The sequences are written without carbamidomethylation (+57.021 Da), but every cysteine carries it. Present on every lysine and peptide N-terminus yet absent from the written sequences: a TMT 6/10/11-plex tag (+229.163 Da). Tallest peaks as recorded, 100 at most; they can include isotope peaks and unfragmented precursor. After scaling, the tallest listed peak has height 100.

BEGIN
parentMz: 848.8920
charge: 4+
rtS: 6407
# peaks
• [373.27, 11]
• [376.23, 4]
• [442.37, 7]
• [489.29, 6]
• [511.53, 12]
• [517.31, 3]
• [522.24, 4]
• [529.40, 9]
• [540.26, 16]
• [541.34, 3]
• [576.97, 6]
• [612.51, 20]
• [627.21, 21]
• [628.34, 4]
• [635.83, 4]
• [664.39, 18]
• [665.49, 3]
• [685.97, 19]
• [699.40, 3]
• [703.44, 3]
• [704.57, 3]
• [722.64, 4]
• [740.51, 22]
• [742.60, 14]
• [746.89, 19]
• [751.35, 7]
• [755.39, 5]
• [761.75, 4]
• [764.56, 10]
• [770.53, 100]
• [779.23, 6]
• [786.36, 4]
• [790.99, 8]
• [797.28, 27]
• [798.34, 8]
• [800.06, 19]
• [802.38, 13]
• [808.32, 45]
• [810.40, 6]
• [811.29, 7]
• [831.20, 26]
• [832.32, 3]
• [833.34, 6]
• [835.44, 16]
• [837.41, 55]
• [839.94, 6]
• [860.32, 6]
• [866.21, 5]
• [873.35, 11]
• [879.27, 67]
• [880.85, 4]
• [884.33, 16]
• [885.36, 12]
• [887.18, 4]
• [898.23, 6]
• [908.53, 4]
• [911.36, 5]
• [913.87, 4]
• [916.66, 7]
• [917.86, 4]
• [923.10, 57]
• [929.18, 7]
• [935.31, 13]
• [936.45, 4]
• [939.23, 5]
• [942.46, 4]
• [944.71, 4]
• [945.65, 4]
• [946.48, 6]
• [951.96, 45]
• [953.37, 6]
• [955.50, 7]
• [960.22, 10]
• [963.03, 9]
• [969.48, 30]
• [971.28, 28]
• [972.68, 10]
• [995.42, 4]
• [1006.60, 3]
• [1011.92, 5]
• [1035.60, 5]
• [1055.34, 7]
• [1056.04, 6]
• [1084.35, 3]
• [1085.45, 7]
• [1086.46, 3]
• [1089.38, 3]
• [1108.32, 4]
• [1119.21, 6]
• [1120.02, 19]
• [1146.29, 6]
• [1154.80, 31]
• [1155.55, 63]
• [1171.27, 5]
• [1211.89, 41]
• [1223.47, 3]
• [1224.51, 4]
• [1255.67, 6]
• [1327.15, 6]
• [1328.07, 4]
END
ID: SSLFPFEDAFLDDSHGDQALSSGLSS[Phospho]PTR (confidence 0.95)
Modified residues: phosphorylation on S26
Elemental formula: C142[13C]4H220N36[15N]O54P
Precursor error: -1.8 ppm
Matched intensity: 37%
Bonds covered: 17 of 28
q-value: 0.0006
Protein: Isoform 2 of Cytoplasmic polyadenylation element-binding protein 3 (CPEB3, Q8NE35-2)
Residues: 387-415
Organism: Homo sapiens
Measured neutral mass: 3391.539 Da
Order taken from the database: S1-L3, P5-F6, E7-A9, D13-H15, G16-Q18, P27-R29
Annotated peaks:
- y3+, 373.27
- a2+, 376.23
- a3+, 489.29
- b3+, 517.31
- y4-H2O+, 522.24
- y11-H3PO4++ or y5-H3PO4+, 529.40
- y4+, 540.26
- y4+ isotope, 541.34
- b9++, 612.51
- y5+, 627.21
- y5+ isotope, 628.34
- b4+, 664.39
- b4+ isotope, 665.49
- b10++, 685.97
- y7-H3PO4+, 699.40
- y8-H3PO4+, 786.36
- y7+, 797.28
- y7+ isotope, 798.34
- b12++, 800.06
- y9-H3PO4+, 873.35
- y8+, 884.33
- y8+ isotope, 885.36
- b6+, 908.53
- y18++, 955.50
- y19-H3PO4++, 963.03
- b15++, 969.48
- y9+, 971.28
- y19++, 1011.92
- y20++, 1085.45
- b19++, 1154.80
- y11+, 1155.55
- b20++, 1211.89
- b23++, 1327.15

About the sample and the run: The sample material stems from Homo sapiens. The sample: strain: HEK293T; material: cells; extract: phosphopeptide enrichment (Fe-NTA); fraction: 6. The protein sample was treated with trypsin for digestion. MS instrument: Orbitrap Fusion Lumos | fragmentation: CID. Fragment tolerance: 0.5 m/z.